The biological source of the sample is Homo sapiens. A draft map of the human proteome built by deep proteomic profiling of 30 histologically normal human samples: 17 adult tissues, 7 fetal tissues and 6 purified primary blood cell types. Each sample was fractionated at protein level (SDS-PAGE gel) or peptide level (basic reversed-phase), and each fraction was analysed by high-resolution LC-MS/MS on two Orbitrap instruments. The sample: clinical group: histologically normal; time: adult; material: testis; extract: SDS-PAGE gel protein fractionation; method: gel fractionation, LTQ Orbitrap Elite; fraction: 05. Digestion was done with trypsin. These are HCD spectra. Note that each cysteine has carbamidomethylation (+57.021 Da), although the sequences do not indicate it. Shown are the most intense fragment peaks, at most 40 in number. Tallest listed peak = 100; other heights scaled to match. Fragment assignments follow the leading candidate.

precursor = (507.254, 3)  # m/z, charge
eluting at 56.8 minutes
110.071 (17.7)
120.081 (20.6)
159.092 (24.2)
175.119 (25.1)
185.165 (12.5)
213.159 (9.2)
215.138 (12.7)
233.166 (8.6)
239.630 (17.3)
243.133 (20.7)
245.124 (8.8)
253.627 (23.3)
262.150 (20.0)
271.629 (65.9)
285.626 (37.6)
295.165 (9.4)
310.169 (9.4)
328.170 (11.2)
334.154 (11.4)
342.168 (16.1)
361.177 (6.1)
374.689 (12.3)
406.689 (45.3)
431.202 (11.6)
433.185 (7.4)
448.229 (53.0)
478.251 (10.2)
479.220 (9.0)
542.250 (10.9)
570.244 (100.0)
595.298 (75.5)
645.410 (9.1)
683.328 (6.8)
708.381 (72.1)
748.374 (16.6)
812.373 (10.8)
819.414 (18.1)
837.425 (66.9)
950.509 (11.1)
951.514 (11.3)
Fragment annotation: y1 +R (175.119) | y2 +S (262.150) | y3 +W (448.229) | y4 +F (595.298) | y5 +L (708.381) | y6 +E (837.425) | y7 +L (950.509) | b3 +M[Oxidation]RE (433.185) | b4 +H (570.244) | b4^2+ (285.626) | b5 +L (683.328) | b5^2+ (342.168) | b6 +E (812.373) | b6^2+ (406.689) | y2-NH3 (245.124) | y3-NH3 (431.202) | y6-H2O (819.414) | b6-CH4SO (748.374) | a4 (542.250) | internal LE-CO (215.138) | internal LE (243.133) | internal FW (334.154) | imm(H) (110.071) | imm(F) (120.081) | imm(W) (159.092) | y7 isotope (951.514)
Hits:
1. M[Oxidation]REHLELFWSR [90%]
PTMs: oxidation on M1; Elemental formula: C68H102N20O18S; Calculated mass: 1518.7402 Da; Bond coverage: 8 of 10; Precursor neutral mass: 1518.740 Da